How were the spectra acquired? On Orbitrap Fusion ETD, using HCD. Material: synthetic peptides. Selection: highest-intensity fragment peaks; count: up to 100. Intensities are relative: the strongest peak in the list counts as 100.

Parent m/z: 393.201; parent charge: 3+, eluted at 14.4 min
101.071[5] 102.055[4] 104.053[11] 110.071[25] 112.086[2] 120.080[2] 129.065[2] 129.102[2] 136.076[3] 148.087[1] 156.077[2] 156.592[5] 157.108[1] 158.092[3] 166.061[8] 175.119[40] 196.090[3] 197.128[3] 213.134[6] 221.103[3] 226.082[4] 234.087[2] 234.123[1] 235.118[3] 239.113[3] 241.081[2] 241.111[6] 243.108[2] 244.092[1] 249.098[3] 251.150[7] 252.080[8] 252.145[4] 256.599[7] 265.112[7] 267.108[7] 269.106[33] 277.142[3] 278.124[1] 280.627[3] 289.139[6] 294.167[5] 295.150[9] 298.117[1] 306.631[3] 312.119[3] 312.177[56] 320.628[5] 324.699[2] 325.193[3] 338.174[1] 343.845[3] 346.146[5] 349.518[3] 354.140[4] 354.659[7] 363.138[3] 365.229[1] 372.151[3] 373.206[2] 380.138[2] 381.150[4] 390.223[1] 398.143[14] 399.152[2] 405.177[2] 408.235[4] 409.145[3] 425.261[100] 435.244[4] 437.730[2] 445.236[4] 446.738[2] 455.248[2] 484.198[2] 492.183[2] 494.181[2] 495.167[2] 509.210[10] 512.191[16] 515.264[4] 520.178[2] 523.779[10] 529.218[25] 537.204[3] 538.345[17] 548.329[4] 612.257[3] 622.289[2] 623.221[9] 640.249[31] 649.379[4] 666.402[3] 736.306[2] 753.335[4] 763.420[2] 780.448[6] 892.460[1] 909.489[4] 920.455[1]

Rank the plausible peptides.
MHENQIIHR - 99%

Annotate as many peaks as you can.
{"101.07": "imm. Q", "102.06": "imm. E", "104.05": "imm. M", "110.07": "imm. H", "112.09": "imm. R-NH3", "156.59": "y2++", "157.11": "y1-H2O+", "158.09": "y1-NH3+", "175.12": "y1+", "213.13": "y3++", "226.08": "internal EN-H2O", "239.11": "internal HE-CO", "241.11": "a2+", "243.11": "internal NQ", "244.09": "internal EN", "249.10": "internal HE-H2O", "251.15": "internal IH", "256.60": "b4++", "267.11": "internal HE", "269.11": "b2+", "294.17": "y2-H2O+", "295.15": "y2-NH3+", "312.12": "b5-NH3++", "312.18": "y2+", "320.63": "b5++", "325.19": "y5-NH3++", "349.52": "y8+++", "354.14": "internal ENQ-H2O", "363.14": "internal HEN-H2O", "372.15": "internal ENQ", "380.14": "b3-H2O+", "381.15": "internal HEN", "408.24": "y3-NH3+", "425.26": "y3+", "446.74": "y7-NH3++", "455.25": "y7++", "484.20": "a4+", "494.18": "b4-H2O+", "495.17": "b4-NH3+", "509.21": "internal HENQ", "512.19": "b4+", "515.26": "y8-NH3++", "523.78": "y8++", "538.35": "y4+", "612.26": "a5+", "623.22": "b5-NH3+", "640.25": "b5+", "649.38": "y5-NH3+", "666.40": "y5+", "736.31": "b6-NH3+", "753.34": "b6+", "763.42": "y6-NH3+", "780.45": "y6+", "892.46": "y7-NH3+", "909.49": "y7+"}